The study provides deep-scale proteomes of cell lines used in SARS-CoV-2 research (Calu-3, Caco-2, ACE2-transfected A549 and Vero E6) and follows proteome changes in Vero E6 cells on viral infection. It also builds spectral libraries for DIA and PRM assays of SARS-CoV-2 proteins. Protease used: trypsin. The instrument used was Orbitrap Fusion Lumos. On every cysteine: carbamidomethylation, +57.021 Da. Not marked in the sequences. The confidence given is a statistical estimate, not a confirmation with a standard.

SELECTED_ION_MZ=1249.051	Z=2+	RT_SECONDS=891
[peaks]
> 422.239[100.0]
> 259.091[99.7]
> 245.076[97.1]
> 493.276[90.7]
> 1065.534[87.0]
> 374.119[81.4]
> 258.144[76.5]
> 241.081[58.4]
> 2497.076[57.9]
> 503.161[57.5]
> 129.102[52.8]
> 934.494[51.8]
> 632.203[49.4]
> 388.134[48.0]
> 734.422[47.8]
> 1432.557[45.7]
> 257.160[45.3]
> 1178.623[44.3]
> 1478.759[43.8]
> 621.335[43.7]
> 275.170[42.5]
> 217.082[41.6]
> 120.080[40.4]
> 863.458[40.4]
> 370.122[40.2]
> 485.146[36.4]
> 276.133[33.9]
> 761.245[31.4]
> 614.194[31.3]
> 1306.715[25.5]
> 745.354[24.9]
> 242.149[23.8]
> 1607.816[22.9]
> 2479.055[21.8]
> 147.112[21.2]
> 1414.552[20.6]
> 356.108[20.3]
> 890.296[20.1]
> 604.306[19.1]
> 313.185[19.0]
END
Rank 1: DEEEEEEEGDKIMAELQAFQK
Probability: 0.99
Runners-up: none found
Modified residues: none
Chemical formula: C104H161N25O44S
Matched intensity: 96%
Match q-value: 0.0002
Peaks accounted for: immonium F at 120.08; y1-H2O at 129.10; y1 at 147.11; a2 at 217.08; int. EE-H2O at 241.08; int. LQ at 242.15; b2 at 245.08; y2-H2O at 257.16; y2-NH3 at 258.14; int. EE at 259.09; y2 at 275.17; int. FQ at 276.13; int. LQA at 313.19; b3-H2O at 356.11; int. EEE-H2O at 370.12; b3 at 374.12; int. EEE at 388.13; y3 at 422.24; b4-H2O at 485.15; y4 at 493.28; b4 at 503.16; y5-NH3 at 604.31; b5-H2O at 614.19; y5 at 621.34; b5 at 632.20; y6 at 734.42; b6 at 761.25; y7 at 863.46; y8 at 934.49; y9 at 1065.53; y10 at 1178.62; y11 at 1306.72; b12-H2O at 1414.55; b12 at 1432.56; y13 at 1478.76; y14 at 1607.82; p at 2497.08